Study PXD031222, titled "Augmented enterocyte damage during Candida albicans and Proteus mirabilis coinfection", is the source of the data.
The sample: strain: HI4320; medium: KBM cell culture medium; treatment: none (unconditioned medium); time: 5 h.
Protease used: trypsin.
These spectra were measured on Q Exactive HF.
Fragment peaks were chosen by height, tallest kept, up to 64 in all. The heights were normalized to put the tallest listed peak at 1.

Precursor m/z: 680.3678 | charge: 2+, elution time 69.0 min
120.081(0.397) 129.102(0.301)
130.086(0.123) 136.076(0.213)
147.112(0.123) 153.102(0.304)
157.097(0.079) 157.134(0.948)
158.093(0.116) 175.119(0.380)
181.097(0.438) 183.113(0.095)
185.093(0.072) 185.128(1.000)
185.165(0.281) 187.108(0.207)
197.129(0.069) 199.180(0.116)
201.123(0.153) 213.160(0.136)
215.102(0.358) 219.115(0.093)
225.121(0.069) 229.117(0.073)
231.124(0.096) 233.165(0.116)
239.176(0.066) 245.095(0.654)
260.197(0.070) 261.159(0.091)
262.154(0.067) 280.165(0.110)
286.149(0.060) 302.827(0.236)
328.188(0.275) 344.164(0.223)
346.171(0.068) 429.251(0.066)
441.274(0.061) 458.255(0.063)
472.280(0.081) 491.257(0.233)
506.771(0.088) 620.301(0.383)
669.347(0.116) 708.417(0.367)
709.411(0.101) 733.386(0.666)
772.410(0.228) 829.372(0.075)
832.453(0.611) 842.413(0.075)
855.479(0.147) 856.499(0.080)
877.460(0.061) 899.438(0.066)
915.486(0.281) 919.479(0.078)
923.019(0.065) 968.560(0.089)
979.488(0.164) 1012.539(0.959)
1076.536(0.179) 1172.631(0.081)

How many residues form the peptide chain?
The peptide has 12 residues.

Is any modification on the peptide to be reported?
Yes, the peptide is modified: oxidation on M5.

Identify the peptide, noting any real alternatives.
#1 ALVPM(+15.99)VIEQTSR (very strong, 99%)

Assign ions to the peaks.
185.128 (b2), 1012.539 (y9-CH4SO), 157.134 (a2), 733.386 (y6), 832.453 (y7), 620.301 (y5), 175.119 (y1), 915.486 (y8-CH4SO), 491.257 (y4), 344.164 (internal VPM(+15.99)), 1076.536 (y9), 979.488 (y8), 158.093 (y1-NH3), 346.171 (y3-NH3), 262.154 (y2)

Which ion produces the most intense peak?
The ion b2 accounts for m/z 185.128: the first 2 residues (AL), charge 1+.

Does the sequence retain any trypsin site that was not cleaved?
Missed sites: 0.

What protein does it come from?
ATP-dependent Clp protease proteolytic subunit (clpP, B4EU53, Proteus mirabilis), residues 15 to 26.

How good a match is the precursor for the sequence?
The error is -1.3 ppm, given a calculated m/z of 680.3687.